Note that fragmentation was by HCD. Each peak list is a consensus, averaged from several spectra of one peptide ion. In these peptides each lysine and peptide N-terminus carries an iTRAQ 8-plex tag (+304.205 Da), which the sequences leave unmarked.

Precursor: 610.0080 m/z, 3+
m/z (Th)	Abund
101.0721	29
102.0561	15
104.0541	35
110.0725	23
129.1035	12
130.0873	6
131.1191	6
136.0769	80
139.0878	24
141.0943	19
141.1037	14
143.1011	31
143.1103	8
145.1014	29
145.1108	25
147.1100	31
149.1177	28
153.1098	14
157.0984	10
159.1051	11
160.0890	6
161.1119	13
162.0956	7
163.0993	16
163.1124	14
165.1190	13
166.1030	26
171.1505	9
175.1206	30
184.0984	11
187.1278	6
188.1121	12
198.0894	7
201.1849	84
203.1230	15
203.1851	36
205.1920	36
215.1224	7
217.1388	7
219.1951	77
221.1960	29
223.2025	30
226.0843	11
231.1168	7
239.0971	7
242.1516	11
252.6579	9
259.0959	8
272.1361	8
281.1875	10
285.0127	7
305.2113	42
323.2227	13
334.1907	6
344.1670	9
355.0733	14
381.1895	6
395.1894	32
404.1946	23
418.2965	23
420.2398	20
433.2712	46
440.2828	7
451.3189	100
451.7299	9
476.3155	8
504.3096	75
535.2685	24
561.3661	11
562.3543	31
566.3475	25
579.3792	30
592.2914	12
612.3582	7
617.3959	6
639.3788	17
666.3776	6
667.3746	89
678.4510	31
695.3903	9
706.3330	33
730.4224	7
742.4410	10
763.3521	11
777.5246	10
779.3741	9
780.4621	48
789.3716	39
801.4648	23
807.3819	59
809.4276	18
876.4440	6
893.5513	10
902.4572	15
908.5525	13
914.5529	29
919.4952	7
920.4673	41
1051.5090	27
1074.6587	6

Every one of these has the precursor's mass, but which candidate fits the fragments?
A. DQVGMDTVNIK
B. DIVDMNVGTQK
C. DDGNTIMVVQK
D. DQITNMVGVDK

C, i.e. DDGNTIMVVQK. The b and y ions that match come to 5 for A, 3 for B, 12 for C and 4 for D.

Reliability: 0.99
Annotated peaks:
451.3189: y1
579.3792: y2
678.4510: y3
777.5246: y4
908.5525: y5
420.2398: b1
535.2685: b2
592.2914: b3
706.3330: b4
807.3819: b5
920.4673: b6
1051.5090: b7
561.3661: y2-H2O
562.3543: y2-NH3
789.3716: b5-H2O
902.4572: b6-H2O
101.0721: immonium Q
104.0541: immonium M
305.2113: intact tag